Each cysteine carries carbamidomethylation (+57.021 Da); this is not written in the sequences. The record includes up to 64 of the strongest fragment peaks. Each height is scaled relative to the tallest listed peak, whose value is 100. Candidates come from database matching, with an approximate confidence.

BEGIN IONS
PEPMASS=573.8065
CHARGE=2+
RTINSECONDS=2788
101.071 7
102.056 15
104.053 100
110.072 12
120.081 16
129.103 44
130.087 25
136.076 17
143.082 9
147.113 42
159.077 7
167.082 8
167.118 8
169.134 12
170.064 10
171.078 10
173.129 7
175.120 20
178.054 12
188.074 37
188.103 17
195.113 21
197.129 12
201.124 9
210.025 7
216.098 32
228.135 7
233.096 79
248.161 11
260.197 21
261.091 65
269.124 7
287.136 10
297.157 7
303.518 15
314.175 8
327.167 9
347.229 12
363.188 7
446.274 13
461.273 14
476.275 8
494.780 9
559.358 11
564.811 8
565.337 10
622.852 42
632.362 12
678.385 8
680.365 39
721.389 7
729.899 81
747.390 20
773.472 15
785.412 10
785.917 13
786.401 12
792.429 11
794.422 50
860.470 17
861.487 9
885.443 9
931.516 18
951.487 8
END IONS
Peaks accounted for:
147.113	y1 +K
248.161	y2 +T
363.188	y3 +D
476.275	y4 +L
632.362	y6 +GV
747.390	y7 +N[Deamidated]
860.470	y8 +L
931.516	y9 +A
216.098	b2 +NT
287.136	b3 +A
129.103	y1-H2O
130.087	y1-NH3
269.124	b3-H2O
188.103	a2
Candidate sequences:
1) NTALN[Deamidated]GVLDTK (confidence 99%)
Formula: C48H83N13O19
Calculated mass: 1145.5928 Da
Precursor error: +4.9 ppm
Cleavages seen: 8 of 10
Stretches of unproven order: N1-T2, G6-V7

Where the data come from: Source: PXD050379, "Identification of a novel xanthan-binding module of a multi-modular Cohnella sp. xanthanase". The sample is from Cohnella sp. Sample conditions: strain: 56 VKM B-36720; genome: JAZDQE000000000; material: culture supernatant (secretome); extract: in-gel tryptic digest. Peptides were generated by digestion with trypsin. MS2 spectra: HCD, acquired on Q Exactive HF.